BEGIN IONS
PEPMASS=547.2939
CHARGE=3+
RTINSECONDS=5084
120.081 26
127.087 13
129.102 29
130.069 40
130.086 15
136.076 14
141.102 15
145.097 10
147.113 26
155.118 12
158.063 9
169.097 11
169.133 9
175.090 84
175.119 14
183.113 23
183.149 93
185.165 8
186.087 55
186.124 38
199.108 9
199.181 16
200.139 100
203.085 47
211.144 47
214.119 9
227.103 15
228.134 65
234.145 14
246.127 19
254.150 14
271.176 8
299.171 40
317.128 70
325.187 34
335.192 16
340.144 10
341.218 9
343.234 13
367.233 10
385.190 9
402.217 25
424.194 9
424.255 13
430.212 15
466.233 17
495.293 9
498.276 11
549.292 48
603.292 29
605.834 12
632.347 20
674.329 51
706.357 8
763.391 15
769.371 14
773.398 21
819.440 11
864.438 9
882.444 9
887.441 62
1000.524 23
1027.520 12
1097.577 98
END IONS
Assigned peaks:
- y1-H2O, 129.102
- y1-NH3, 130.086
- y1, 147.113
- a2, 175.090
- b2, 203.085
- y2, 234.145
- ANI internal, 299.171
- b3, 317.128
- PLN internal, 325.187
- y3, 335.192
- AHM internal, 340.144
- NII internal, 341.218
- a4, 402.217
- PLNV internal, 424.255
- b4, 430.212
- y4, 466.233
- PLNVA internal, 495.293
- y10++, 549.292
- y5, 603.292
- y11++, 605.834
- PLNVAH internal, 632.347
- y6, 674.329
- y7, 773.398
- y8, 887.441
- y9, 1000.524
- y10, 1097.577
Likeliest peptide: MANIIPLNVAHMTSK
Confidence: 99%
Molecular formula: C71H122N20O20S2
Monoisotopic mass: 1638.8586 Da
Explained intensity: 50%
Measured neutral mass: 1638.860 Da
Residues the ladder does not order: M1-A2

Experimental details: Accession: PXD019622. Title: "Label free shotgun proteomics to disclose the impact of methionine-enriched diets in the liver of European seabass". The analysed material came from Dicentrarchus labrax. European seabass juveniles were fed plant-based diets with four dietary methionine levels (0.77%, 1%, 1.36% and 1.66% w/w; 1% is the reference diet) for 85 days in triplicate tanks. Liver proteomes of three fish per tank (nine per diet) were compared by label-free shotgun proteomics to assess the hepatic response to methionine supplementation. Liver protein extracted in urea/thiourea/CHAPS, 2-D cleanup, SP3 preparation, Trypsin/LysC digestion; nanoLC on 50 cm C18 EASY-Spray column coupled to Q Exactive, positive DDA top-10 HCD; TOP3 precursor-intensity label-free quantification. Recorded for this sample: material: liver; time: 85 days of feeding. Protein digestion was performed with trypsin. MS/MS acquired on Q Exactive.